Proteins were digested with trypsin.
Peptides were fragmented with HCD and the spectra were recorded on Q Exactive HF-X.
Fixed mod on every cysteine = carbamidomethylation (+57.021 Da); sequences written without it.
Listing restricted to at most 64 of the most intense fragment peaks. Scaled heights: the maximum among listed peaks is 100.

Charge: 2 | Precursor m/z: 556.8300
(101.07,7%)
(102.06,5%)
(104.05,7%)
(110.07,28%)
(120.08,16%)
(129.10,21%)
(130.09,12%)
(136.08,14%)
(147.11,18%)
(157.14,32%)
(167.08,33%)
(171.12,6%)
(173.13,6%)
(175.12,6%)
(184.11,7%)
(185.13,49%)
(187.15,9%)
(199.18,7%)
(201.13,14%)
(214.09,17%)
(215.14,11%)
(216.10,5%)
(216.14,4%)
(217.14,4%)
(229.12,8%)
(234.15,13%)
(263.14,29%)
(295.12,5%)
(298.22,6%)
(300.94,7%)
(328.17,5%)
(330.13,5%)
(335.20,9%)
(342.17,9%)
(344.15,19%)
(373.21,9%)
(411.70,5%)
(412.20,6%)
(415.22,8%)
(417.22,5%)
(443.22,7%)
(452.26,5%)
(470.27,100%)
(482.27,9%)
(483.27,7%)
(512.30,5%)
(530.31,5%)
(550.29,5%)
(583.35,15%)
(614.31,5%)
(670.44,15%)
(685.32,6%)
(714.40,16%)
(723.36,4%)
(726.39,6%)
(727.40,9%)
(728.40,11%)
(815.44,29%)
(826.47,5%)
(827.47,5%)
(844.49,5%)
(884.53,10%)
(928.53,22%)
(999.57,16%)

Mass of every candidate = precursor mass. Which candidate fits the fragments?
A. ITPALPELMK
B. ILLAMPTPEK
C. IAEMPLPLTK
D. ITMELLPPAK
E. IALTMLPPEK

IALTMLPPEK, candidate E. For the b and y ions, the match counts are 3 for A, 3 for B, 4 for C, 3 for D and 11 for E.

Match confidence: almost certain
Peak identities:
102.06: immonium E
104.05: immonium M
129.10: y1-H2O
130.09: y1-NH3
147.11: y1
157.14: a2
185.13: b2
187.15: int. LT-CO
215.14: int. LT
298.22: b3
373.21: y3
417.22: int. ALTM
452.26: y4-H2O
470.27: y4
512.30: b5-H2O
530.31: b5
583.35: y5
714.40: y6
815.44: y7
928.53: y8
999.57: y9